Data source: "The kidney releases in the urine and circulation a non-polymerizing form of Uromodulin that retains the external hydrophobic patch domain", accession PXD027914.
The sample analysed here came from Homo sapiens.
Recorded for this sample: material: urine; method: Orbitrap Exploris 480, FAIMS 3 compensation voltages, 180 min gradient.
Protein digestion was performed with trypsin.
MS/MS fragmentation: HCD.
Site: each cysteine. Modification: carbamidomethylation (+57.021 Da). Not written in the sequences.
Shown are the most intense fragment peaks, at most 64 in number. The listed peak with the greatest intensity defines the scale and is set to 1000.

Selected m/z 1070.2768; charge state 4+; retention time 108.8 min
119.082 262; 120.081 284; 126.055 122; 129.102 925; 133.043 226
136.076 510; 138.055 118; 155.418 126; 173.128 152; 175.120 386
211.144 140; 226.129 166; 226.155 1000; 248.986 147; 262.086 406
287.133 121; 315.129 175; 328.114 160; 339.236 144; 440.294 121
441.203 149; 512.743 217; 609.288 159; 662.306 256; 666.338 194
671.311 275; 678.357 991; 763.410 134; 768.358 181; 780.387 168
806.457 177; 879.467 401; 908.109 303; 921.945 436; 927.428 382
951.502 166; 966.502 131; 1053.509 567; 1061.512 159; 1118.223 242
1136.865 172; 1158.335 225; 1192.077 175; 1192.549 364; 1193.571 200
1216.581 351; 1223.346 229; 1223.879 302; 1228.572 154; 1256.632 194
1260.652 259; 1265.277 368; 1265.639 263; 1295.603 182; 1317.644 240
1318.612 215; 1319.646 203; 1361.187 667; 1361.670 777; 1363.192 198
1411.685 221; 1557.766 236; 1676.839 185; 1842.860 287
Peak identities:
ion	m/z
y1 +R	175.120
y6	678.357
y7 +K	806.457
y9 +SC	1053.509
y10 +Y	1216.581
y11 +T	1317.644
y13(2+) +EI	780.387
y16 +PGE	1842.860
y16(2+)	921.945
y23(2+)	1361.187
b2 +TC	262.086
b8	927.428
b9(2+) +P	512.743
b14	1557.766
b12-H2O(2+)	671.311
internal-PDD	328.114
internal-PDDL	441.203
imm. F	120.081
imm. C(cam)	133.043
imm. Y	136.076
Candidate sequences:
1. TCPKPDDLPFSTVVPLKTFYEPGEEITYSCKPGYVSR (90%)
Elemental formula: C194H293N45O60S2 | Theoretical neutral mass: 4277.0701 Da | Mass error: +1.9 ppm | Cleavages seen: 12 of 36 | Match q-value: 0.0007 | Precursor neutral mass: 4277.078 Da | Order taken from the database: T1-C2, P3-L8, F10-V14, P15-E21, P22-E24, E25-I26, S29-C30, P32-S36